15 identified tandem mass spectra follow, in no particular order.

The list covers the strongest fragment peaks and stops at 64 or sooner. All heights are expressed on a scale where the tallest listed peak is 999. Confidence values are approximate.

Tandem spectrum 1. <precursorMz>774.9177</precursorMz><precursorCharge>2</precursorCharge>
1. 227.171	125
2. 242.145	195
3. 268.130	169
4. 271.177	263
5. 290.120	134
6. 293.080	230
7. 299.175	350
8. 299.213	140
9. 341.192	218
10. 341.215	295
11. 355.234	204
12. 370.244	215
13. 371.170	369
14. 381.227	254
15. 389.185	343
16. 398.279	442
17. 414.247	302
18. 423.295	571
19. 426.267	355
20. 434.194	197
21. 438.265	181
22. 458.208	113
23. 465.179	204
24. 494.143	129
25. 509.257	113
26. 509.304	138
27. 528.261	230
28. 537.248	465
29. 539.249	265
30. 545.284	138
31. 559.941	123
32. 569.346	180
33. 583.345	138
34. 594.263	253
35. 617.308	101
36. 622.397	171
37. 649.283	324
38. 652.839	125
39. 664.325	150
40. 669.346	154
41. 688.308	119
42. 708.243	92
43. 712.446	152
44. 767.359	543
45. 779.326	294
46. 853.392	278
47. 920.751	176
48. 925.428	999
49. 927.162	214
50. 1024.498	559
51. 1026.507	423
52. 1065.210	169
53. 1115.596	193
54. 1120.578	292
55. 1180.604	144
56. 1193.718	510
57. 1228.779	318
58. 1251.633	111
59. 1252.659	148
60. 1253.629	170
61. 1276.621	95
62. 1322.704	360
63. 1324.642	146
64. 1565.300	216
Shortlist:
1. LLAAGVVSAMVC[+57.0215]MVK [99%]
Explained intensity: 25%
Protein match: Protein unc-45 homolog A (UNC45A, Q9H3U1)
Measured neutral mass: 1547.821 Da
Assignments: 227.171 [b2], 389.185 [int VSAM], 426.267 [b5], 537.248 [y4], 617.308 [y12-H2O^2+], 652.839 [y13-H2O^2+], 767.359 [y6], 925.428 [y8], 1024.498 [y9], 1180.604 [y11], 1251.633 [y12]

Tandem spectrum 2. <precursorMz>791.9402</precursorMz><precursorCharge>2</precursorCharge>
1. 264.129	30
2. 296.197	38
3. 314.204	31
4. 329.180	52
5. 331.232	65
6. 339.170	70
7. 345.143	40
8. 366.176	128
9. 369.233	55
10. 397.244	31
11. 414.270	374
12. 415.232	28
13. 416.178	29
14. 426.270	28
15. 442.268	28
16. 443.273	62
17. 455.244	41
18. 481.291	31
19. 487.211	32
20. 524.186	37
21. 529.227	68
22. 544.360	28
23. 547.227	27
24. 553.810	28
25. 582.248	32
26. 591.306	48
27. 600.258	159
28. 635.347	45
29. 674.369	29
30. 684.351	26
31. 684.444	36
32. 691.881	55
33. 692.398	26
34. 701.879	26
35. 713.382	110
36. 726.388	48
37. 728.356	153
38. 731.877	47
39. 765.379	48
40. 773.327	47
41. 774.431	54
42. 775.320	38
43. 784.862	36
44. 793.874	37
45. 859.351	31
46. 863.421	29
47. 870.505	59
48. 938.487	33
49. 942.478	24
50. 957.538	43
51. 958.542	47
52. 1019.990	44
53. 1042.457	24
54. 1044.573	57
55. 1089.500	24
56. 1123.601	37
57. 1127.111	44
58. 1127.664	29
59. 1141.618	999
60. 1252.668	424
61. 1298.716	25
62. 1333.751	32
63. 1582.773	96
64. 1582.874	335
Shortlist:
1. LSLQPSSGEAAKPLGK [99%]
Explained intensity: 60%
Protein match: Pro-interleukin-16 (IL16, Q14005)
Measured neutral mass: 1581.866 Da
Assignments: 296.197 [b3-H2O], 314.204 [b3], 329.180 [int SLQ], 345.143 [int SGEA], 397.244 [y4-NH3], 414.270 [y4], 442.268 [b4], 529.227 [int PSSGEA], 635.347 [y13^2+], 684.444 [y7], 691.881 [y14^2+], 713.382 [b7], 726.388 [y15-H2O^2+], 870.505 [y9], 957.538 [y10], 958.542 [y10 13C], 1044.573 [y11], 1123.601 [y12-H2O], 1141.618 [y12], 1252.668 [y13-NH3], 1582.874 [precursor]

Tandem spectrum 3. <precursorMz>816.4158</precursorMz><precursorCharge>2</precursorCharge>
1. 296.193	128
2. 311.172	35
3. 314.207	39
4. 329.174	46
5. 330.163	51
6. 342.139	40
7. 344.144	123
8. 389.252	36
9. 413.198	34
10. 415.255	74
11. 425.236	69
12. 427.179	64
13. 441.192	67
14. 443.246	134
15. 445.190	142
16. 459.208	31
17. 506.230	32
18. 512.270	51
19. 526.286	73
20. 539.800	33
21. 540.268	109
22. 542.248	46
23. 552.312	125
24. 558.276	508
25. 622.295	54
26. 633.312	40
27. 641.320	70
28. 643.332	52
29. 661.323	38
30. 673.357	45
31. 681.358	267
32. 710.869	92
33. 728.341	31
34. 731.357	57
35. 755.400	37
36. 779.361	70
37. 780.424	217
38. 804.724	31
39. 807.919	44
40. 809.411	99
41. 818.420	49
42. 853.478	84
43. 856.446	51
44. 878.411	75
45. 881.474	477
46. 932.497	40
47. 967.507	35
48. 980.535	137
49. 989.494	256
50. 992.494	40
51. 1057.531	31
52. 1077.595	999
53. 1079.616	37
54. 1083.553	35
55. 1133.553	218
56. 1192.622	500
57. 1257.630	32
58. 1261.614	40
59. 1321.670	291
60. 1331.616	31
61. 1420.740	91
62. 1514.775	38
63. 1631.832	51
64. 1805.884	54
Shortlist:
1. GLLSQGSPLSWEETK [90%]
Explained intensity: 21%
Protein match: Glutamate--cysteine ligase catalytic subunit (GCLC, P48506)
Measured neutral mass: 1630.817 Da
Assignments: 314.207 [int LLS], 558.276 [y10-H2O^2+], 622.295 [y11-H2O^2+], 643.332 [b7], 731.357 [y13^2+], 779.361 [y6], 807.919 [precursor-NH3^2+], 853.478 [b9], 989.494 [y8], 1133.553 [y10], 1261.614 [y11], 1331.616 [y12-NH3], 1631.832 [precursor]

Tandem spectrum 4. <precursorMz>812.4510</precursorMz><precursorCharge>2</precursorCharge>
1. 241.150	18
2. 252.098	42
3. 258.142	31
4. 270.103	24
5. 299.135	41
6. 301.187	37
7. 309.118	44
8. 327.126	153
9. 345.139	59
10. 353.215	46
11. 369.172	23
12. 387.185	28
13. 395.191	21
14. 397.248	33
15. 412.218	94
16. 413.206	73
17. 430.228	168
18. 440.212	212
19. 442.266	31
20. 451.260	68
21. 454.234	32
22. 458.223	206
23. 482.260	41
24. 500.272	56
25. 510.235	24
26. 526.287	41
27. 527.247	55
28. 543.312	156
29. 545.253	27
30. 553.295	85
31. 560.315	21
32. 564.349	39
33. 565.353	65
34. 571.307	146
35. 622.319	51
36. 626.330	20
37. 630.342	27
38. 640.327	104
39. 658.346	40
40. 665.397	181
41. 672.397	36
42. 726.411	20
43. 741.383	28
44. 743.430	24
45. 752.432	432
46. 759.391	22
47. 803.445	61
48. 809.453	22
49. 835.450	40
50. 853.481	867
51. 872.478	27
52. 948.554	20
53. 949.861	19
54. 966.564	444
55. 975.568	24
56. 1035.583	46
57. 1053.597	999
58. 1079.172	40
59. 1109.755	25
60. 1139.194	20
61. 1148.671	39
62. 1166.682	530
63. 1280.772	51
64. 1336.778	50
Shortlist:
1. EASGLLSLTSTLYLR [99%]
Explained intensity: 79%
Protein match: Basal cell adhesion molecule (BCAM, P50895)
Measured neutral mass: 1622.887 Da
Assignments: 327.126 [b4-H2O], 345.139 [b4], 430.228 [a5], 440.212 [b5-H2O], 451.260 [y3], 458.223 [b5], 543.312 [a6], 553.295 [b6-H2O], 564.349 [y4], 571.307 [b6], 630.342 [a7], 640.327 [b7-H2O], 658.346 [b7], 665.397 [y5], 752.432 [y6], 803.445 [precursor-H2O^2+], 853.481 [y7], 872.478 [b9], 948.554 [y8-H2O], 966.564 [y8], 1035.583 [y9-H2O], 1053.597 [y9], 1148.671 [y10-H2O], 1166.682 [y10], 1336.778 [y12]

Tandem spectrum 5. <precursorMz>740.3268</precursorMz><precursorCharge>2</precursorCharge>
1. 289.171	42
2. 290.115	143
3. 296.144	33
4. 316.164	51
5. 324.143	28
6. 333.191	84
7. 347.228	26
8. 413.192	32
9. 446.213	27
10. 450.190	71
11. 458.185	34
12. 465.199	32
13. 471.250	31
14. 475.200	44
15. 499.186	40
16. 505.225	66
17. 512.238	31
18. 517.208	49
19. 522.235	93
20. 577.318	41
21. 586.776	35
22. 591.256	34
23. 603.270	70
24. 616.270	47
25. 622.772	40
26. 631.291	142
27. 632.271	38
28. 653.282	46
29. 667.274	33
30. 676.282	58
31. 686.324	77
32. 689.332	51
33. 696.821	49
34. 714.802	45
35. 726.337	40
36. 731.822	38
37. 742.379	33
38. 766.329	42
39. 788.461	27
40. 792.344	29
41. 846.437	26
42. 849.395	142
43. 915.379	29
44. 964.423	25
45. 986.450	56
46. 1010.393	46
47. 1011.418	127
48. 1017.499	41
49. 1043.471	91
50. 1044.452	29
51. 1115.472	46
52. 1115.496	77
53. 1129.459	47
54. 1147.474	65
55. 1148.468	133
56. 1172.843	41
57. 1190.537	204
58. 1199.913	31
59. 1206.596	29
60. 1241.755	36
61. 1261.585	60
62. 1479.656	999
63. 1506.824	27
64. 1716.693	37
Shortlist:
1. SMAFGHYSEHWK [99%]
Explained intensity: 58%
Protein match: Cytochrome P450 1B1 (CYP1B1, Q16678)
Measured neutral mass: 1478.639 Da
Assignments: 290.115 [b3], 316.164 [y2-NH3], 333.191 [y2], 413.192 [int AFGH], 517.208 [int HYSE], 522.235 [y8^2+], 586.776 [y9-H2O^2+], 622.772 [y10-NH3^2+], 631.291 [y10^2+], 667.274 [b11^2+], 686.324 [y5], 696.821 [y11^2+], 731.822 [precursor-NH3^2+], 849.395 [y6], 986.450 [y7], 1010.393 [b9], 1043.471 [y8], 1129.459 [b10-H2O], 1147.474 [b10], 1190.537 [y9], 1261.585 [y10], 1479.656 [precursor]

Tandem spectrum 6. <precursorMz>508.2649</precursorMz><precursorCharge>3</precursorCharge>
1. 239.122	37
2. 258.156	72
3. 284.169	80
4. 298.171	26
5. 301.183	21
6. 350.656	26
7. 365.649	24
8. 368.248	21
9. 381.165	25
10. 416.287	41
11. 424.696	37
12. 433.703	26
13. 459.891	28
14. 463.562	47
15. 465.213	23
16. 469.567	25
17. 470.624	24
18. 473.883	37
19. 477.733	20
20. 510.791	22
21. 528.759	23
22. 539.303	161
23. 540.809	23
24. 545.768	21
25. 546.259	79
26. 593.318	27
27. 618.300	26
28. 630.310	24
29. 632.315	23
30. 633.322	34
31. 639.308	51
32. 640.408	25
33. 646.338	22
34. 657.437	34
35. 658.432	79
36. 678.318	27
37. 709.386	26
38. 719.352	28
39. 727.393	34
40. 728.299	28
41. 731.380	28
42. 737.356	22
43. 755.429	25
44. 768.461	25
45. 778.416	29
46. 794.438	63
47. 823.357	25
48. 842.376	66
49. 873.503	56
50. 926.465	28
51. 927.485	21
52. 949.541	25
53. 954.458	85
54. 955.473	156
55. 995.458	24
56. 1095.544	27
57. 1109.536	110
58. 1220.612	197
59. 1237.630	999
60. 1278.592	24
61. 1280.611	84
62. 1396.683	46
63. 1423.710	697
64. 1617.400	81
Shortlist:
1. VWC[+57.0215]GPRPC[+57.0215]LLHK [90%]
Explained intensity: 51%
Protein match: Protein jagged-1 (JAG1, P78504)
Measured neutral mass: 1521.773 Da
Assignments: 258.156 [a2], 284.169 [y2], 510.791 [y8^2+], 539.303 [y9^2+], 1220.612 [y10-NH3], 1237.630 [y10], 1423.710 [y11]

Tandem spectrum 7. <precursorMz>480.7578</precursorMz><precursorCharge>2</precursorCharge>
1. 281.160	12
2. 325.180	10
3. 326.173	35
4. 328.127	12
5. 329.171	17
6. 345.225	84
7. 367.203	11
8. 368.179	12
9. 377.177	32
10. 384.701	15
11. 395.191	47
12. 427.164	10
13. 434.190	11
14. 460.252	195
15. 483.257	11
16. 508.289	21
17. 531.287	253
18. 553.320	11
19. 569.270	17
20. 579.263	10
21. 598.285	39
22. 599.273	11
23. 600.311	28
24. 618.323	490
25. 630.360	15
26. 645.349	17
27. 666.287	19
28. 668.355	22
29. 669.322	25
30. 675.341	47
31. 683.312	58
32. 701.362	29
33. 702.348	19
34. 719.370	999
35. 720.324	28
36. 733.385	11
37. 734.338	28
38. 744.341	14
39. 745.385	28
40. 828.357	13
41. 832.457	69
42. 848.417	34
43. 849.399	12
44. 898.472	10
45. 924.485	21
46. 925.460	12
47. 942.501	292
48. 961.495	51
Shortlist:
1. QITSADAVR [99%]
Explained intensity: 70%
Protein match: Echinoderm microtubule-associated protein-like 2 (EML2, O95834)
Measured neutral mass: 959.501 Da
Assignments: 326.173 [b3-NH3], 345.225 [y3], 460.252 [y4], 483.257 [b5-H2O], 531.287 [y5], 598.285 [b6-H2O], 599.273 [b6-NH3], 600.311 [y6-H2O], 618.323 [y6], 669.322 [b7-H2O], 701.362 [y7-H2O], 702.348 [y7-NH3], 719.370 [y7], 832.457 [y8]

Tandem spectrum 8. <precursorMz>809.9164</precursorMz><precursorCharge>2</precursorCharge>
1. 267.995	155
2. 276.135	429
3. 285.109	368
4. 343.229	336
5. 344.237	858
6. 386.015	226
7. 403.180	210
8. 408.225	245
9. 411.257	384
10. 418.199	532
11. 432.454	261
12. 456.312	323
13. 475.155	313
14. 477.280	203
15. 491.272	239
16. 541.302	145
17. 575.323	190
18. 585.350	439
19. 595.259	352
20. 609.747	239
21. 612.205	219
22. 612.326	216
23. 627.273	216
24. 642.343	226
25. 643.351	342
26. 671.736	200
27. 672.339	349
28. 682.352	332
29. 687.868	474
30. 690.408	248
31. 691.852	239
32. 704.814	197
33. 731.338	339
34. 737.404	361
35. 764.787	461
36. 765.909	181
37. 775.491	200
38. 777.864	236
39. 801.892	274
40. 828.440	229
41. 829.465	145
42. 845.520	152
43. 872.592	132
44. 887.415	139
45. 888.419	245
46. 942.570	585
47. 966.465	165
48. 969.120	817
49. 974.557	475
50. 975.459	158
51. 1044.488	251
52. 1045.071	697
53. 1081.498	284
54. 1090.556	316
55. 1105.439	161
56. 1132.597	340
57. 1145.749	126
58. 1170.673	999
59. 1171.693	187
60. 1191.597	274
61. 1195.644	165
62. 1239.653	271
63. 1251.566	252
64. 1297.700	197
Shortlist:
1. FDADPVELFEIPVK [90%]
Explained intensity: 18%
Protein match: Glycerophosphocholine phosphodiesterase GPCPD1 (GPCPD1, Q9NPB8)
Measured neutral mass: 1617.818 Da
Assignments: 343.229 [y3], 456.312 [y4], 585.350 [y5], 627.273 [b6-H2O], 643.351 [y11^2+], 845.520 [y7], 887.415 [b8], 974.557 [y8], 1170.673 [y10]

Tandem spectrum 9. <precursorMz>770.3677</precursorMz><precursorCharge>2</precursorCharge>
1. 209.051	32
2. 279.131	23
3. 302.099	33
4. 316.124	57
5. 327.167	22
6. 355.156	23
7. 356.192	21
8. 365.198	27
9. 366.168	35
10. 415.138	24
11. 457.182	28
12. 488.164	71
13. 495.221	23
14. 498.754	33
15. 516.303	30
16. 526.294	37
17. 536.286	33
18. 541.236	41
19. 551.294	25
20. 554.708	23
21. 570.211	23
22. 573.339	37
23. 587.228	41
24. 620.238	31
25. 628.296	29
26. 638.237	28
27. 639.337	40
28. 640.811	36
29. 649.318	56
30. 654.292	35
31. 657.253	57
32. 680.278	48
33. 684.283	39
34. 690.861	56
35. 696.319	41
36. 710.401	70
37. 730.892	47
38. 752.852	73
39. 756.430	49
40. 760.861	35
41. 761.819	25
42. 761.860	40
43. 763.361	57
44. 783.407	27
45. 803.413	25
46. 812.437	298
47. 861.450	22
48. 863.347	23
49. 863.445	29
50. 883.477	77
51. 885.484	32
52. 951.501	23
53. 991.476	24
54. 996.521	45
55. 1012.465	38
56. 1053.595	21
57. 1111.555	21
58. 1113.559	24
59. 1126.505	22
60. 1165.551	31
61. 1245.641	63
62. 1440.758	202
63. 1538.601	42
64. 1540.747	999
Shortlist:
1. NQWDGTQHGVELR [90%]
Explained intensity: 9%
Protein match: Utrophin (UTRN, P46939)
Measured neutral mass: 1538.721 Da
Assignments: 573.339 [y5], 640.811 [y11-NH3^2+], 649.318 [y11^2+], 684.283 [b6-H2O], 710.401 [y6], 761.860 [precursor-NH3^2+], 996.521 [y9], 1111.555 [y10]

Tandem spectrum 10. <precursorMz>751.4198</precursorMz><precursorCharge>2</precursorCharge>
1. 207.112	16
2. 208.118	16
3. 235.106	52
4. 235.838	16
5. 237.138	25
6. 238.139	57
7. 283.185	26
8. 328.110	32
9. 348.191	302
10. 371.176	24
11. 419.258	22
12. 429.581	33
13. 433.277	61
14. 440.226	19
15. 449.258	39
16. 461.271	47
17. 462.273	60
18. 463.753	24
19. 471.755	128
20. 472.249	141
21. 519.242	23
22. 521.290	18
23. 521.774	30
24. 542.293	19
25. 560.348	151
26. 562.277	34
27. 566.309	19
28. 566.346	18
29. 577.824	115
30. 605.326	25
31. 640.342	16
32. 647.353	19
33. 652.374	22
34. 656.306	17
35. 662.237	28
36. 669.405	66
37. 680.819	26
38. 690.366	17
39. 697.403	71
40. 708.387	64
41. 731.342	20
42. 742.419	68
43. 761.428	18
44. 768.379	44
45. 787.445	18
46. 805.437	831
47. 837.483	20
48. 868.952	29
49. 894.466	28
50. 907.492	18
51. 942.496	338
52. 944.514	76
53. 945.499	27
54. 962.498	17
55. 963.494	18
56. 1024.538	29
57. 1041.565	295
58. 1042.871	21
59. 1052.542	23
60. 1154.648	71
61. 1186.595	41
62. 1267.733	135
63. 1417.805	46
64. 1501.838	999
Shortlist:
1. SFIIVHPSWFIR [99%]
Explained intensity: 74%
Protein match: Protein prune homolog 2 (PRUNE2, Q8WUY3)
Measured neutral mass: 1500.825 Da
Assignments: 207.112 [a2], 235.106 [b2], 348.191 [b3], 461.271 [b4], 471.755 [y7^2+], 521.290 [y8^2+], 560.348 [b5], 577.824 [y9^2+], 669.405 [a6], 690.366 [y5-H2O], 697.403 [b6], 708.387 [y5], 742.419 [precursor-H2O^2+], 805.437 [y6], 942.496 [y7], 1024.538 [y8-NH3], 1041.565 [y8], 1154.648 [y9], 1267.733 [y10], 1501.838 [precursor]

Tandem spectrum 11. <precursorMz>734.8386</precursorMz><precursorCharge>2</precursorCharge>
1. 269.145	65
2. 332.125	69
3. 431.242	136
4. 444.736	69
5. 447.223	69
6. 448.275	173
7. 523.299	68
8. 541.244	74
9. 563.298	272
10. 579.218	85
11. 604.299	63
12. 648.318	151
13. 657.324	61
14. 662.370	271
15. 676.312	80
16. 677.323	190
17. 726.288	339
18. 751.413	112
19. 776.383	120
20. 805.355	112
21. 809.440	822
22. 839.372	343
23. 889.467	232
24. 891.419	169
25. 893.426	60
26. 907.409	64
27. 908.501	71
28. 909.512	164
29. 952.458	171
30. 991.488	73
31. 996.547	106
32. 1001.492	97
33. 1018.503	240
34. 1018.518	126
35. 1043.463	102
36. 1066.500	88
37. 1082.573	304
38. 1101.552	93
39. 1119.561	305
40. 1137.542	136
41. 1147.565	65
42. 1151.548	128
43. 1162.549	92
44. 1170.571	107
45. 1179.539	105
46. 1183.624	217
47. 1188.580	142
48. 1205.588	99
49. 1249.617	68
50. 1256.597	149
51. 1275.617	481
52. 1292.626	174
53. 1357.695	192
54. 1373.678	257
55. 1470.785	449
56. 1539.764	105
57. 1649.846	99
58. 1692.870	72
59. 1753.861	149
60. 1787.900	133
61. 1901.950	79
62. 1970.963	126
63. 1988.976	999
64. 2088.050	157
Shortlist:
1. AMEFVDVTESNAR [90%]
Explained intensity: 10%
Protein match: Glutamine amidotransferase-like class 1 domain-containing protein 1 (GATD1, Q8NB37)
Measured neutral mass: 1467.663 Da
Assignments: 332.125 [b3], 447.223 [y4], 677.323 [y6], 776.383 [y7], 891.419 [y8], 1119.561 [y10-H2O], 1137.542 [y10]

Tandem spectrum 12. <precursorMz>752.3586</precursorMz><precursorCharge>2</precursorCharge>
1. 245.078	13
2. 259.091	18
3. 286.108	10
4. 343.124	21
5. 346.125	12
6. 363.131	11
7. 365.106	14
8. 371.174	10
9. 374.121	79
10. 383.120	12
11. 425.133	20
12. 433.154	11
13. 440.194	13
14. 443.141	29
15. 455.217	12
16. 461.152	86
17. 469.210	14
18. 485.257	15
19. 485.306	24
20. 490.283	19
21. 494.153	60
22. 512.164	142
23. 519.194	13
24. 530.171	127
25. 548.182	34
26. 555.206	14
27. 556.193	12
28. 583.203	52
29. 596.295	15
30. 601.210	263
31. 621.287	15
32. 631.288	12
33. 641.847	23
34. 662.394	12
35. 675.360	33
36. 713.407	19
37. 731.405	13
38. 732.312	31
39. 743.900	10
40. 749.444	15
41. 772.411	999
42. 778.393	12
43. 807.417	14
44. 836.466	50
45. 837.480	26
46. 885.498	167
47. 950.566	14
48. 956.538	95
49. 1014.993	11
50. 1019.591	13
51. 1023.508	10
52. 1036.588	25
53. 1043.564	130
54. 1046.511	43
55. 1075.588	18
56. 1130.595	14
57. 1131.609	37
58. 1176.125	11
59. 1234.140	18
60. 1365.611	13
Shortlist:
1. [+42.0106]-SEDSSALPWSINR [99%]
Explained intensity: 70%
Protein match: Serine/threonine-protein kinase OSR1 (OXSR1, O95747)
Measured neutral mass: 1502.703 Da
Assignments: 245.078 [int ED], 259.091 [b2], 346.125 [a3], 371.174 [int PWS], 374.121 [b3], 433.154 [a4], 443.141 [b4-H2O], 461.152 [b4], 530.171 [b5-H2O], 548.182 [b5], 601.210 [b6-H2O], 675.360 [y5], 732.312 [b7], 772.411 [y6], 885.498 [y7], 956.538 [y8], 1043.564 [y9], 1130.595 [y10]

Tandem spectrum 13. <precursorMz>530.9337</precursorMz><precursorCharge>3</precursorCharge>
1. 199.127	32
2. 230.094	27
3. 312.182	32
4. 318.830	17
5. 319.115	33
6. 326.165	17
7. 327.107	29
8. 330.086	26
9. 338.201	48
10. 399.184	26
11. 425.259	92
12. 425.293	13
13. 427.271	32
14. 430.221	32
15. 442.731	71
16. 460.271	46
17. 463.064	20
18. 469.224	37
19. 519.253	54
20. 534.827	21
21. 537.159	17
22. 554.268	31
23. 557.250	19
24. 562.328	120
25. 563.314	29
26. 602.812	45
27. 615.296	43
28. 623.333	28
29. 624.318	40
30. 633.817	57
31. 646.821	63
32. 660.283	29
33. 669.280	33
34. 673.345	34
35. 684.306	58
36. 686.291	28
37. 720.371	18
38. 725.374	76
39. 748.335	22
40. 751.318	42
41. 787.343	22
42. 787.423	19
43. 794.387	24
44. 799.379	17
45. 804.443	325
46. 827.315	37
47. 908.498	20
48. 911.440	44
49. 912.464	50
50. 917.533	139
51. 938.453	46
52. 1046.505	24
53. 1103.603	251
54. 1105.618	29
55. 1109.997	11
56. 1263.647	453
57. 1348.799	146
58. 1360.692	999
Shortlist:
1. ETPC[+57.0215]WIEIHLHR [99%]
Explained intensity: 61%
Protein match: Mothers against decapentaplegic homolog 4 (SMAD4, Q13485)
Measured neutral mass: 1589.779 Da
Assignments: 312.182 [y2], 338.201 [y5^2+], 425.259 [y3], 557.250 [int PC[+57.0215]WI], 562.328 [y4], 686.291 [int PC[+57.0215]WIE], 787.343 [b6], 787.423 [y6-NH3], 799.379 [int PC[+57.0215]WIEI], 804.443 [y6], 917.533 [y7], 1103.603 [y8], 1263.647 [y9], 1360.692 [y10]

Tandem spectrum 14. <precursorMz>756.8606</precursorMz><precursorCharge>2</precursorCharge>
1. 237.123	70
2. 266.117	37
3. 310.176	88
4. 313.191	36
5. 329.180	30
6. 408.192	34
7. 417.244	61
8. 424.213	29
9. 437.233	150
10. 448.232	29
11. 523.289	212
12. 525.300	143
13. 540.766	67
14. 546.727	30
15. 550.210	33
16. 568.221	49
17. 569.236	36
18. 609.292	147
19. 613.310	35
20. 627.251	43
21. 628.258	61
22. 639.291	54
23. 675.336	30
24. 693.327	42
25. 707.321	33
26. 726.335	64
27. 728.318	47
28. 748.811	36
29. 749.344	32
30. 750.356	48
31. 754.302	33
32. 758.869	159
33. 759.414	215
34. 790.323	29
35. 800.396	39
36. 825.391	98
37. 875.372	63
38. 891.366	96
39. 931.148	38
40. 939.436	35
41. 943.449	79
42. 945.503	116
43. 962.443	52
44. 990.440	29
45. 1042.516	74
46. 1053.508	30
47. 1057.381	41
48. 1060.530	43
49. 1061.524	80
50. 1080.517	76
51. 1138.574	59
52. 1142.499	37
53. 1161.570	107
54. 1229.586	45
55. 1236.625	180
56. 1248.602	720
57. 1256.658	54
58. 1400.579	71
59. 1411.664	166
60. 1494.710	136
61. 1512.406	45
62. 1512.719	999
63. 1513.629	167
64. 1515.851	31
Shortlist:
1. TYSTDWHVVNYK [99%]
Explained intensity: 52%
Protein match: Dedicator of cytokinesis protein 11 (DOCK11, Q5JSL3)
Measured neutral mass: 1511.707 Da
Assignments: 237.123 [a2], 310.176 [y2], 424.213 [y3], 523.289 [y4], 550.210 [b5-H2O], 568.221 [b5], 754.302 [b6], 759.414 [y6], 891.366 [b7], 945.503 [y7], 962.443 [a8], 990.440 [b8], 1042.516 [y8-H2O], 1060.530 [y8], 1161.570 [y9], 1248.602 [y10], 1411.664 [y11], 1512.719 [precursor]

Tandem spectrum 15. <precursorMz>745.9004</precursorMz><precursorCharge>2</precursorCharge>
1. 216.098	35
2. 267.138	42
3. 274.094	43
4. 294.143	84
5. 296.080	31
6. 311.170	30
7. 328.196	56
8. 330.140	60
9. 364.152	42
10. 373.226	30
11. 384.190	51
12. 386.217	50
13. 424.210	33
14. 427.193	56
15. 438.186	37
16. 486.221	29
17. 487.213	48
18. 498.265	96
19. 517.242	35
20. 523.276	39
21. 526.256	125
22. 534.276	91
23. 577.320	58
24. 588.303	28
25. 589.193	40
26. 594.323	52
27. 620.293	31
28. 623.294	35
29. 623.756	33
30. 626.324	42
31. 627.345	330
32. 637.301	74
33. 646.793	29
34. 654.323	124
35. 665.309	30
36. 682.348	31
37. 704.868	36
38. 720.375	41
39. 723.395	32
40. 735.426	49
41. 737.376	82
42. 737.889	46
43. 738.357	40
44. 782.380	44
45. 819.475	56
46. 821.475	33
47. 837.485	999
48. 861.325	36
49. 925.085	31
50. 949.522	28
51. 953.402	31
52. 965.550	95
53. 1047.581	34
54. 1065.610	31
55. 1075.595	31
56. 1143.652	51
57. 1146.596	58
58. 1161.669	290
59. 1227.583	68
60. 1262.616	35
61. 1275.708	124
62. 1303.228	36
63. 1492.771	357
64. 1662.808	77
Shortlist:
1. SQNPVQPIGPQTPK [99%]
Explained intensity: 59%
Protein match: Interstitial collagenase (MMP1, P03956)
Measured neutral mass: 1489.786 Da
Assignments: 216.098 [b2], 311.170 [int NPV], 330.140 [b3], 384.190 [int GPQT], 427.193 [b4], 498.265 [a5], 526.256 [b5], 594.323 [int PIGPQT], 626.324 [a6], 627.345 [y6], 637.301 [b6-NH3], 654.323 [b6], 723.395 [y7-NH3], 737.376 [precursor-NH3^2+], 819.475 [y8-H2O], 837.485 [y8], 965.550 [y9], 1047.581 [y10-NH3], 1143.652 [y11-H2O], 1146.596 [b11], 1161.669 [y11], 1275.708 [y12]

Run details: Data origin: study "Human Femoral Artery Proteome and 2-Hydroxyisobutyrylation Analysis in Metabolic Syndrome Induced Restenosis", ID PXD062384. The sample was obtained from Homo sapiens. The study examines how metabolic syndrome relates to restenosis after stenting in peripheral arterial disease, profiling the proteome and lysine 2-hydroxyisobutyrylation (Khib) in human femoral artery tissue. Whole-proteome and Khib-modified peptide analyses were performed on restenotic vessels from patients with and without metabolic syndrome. Proteins were cut into peptides with trypsin. The mass spectrometer was timsTOF Pro. Fragment peaks have been charge-reduced to 1+ wherever their charge could be determined.